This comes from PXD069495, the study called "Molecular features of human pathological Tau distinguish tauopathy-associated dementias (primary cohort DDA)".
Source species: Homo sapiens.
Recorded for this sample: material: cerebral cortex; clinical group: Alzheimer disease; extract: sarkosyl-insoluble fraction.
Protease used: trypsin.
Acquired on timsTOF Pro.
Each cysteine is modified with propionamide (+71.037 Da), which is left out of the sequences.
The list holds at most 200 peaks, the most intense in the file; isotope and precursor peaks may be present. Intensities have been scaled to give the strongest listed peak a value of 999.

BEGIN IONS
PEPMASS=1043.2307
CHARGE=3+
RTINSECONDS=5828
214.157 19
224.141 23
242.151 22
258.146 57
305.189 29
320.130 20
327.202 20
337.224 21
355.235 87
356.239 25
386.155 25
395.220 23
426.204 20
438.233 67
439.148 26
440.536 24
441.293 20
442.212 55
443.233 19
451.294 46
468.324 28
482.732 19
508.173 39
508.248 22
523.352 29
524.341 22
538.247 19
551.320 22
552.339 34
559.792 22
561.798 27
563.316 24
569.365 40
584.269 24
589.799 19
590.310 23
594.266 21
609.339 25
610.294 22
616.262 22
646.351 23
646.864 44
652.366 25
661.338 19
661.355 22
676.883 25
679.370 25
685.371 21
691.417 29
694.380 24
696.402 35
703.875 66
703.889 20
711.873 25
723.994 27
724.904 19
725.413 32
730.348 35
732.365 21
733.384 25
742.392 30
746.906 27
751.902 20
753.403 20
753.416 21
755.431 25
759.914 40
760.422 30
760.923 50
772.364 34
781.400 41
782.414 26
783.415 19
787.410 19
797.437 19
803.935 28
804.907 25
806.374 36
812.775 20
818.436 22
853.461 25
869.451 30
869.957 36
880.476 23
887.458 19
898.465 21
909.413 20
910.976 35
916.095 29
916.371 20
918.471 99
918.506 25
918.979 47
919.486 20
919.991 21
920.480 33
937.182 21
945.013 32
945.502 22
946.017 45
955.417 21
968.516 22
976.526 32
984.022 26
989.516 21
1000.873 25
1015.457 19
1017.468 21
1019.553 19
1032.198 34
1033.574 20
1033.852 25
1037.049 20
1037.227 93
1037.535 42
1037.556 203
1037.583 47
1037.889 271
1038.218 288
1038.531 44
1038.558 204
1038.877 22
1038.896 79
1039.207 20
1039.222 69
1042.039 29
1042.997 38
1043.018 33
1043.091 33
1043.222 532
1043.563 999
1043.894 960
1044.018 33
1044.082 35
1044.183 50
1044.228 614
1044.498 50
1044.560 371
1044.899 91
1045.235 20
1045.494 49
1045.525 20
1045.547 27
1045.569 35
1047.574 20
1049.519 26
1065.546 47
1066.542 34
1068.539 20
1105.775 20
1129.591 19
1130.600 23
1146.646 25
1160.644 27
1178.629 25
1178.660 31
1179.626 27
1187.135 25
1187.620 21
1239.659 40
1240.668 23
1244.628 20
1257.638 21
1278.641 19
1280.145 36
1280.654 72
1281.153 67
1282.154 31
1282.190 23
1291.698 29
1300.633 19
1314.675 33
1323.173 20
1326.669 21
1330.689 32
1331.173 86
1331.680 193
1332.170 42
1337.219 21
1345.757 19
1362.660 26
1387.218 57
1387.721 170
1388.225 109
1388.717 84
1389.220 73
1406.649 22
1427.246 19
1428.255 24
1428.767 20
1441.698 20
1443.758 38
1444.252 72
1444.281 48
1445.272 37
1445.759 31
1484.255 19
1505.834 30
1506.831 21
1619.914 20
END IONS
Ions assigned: y3 at 438.233, y4 at 551.320, y5 at 652.366, y6 at 781.400, y7 at 918.471, y8 at 1065.546, y9 at 1178.629, y10 at 1291.698, y10^2 at 646.351, y16^2 at 945.013, y19^2 at 1129.591, y20^2 at 1187.135, y21^2 at 1244.628, y22^2 at 1280.145, y23^2 at 1330.689, y24^2 at 1387.218, y25^2 at 1443.758, b2 at 242.151, b3 at 355.235, b4 at 468.324, b5 at 569.365, b7 at 755.431, b10^2 at 563.316, b11 at 1239.659, b16^2 at 869.451, b25^2 at 1427.246, y2-17 at 258.146, y15-18^2 at 887.458, b2-18 at 224.141, b3-18 at 337.224, b4-17 at 451.294, b5-17 at 552.339, b23-17^2 at 1280.654, b24-17^2 at 1337.219, a2 at 214.157, p-18^3 at 1037.227, p-17^3 at 1037.556, p^3 at 1043.222, int. IGGV at 327.202, int. PCIG at 442.212, b3 iso1 at 356.239, b16^2 iso1 at 869.957, p-17^3 iso1 at 1037.889, p-17^3 iso2 at 1038.218, p-17^3 iso3 at 1038.558, p^3 iso1 at 1043.563, p^3 iso2 at 1043.894, y8 iso1 at 1066.542, y9 iso1 at 1179.626, b11 iso1 at 1240.668, b23-17^2 iso1 at 1281.153, y24^2 iso1 at 1387.721, y24^2 iso2 at 1388.225, y24^2 iso3 at 1388.717, y25^2 iso1 at 1444.252
Peptide call: QLLLTADDRVNPCIGGVILFHETLYQK
Certainty: 99%
Explained intensity: 51% | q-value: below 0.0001 | Source protein: Fructose-bisphosphate aldolase A (ALDOA, P04075) | Species: Homo sapiens | Precursor neutral mass: 3126.670 Da